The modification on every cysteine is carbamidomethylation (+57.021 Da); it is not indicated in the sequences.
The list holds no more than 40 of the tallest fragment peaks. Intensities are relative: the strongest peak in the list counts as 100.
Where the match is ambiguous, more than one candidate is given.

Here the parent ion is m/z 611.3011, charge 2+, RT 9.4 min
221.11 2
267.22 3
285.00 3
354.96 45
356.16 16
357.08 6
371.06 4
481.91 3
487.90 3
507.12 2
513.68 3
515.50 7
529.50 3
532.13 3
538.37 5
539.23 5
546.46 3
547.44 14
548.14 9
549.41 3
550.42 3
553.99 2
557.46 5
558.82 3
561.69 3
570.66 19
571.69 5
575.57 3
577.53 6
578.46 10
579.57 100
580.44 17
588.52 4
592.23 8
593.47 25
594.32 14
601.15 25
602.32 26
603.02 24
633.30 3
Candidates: {"KLEM(ox)ATHM(ox)TK": "99%"}
PTMs: oxidation on M4 and oxidation on M8
Calculated monoisotopic mass: 1220.5893 Da
Mass error: -1.4 ppm
Matched intensity: 10%
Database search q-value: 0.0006
Order not shown by the fragments: L2-A5, H7-K10
Assigned peaks: 602.32 [p-H2O^2+]; 547.44 [y9^2+]; 633.30 [y5]; 532.13 [y4]

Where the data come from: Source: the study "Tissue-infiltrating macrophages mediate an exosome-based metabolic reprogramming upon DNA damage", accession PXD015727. Taxonomy: Mus musculus. Sample conditions: run type: fraction series; material: bone marrow-derived macrophage conditioned medium; medium: serum-free medium; time: 24 hours culture; extract: SDS-PAGE gel slices, in-gel trypsin digest. Digest: trypsin. Acquisition was done on LTQ Orbitrap. Fragments were measured at unit resolution, so match them within 0.5 m/z.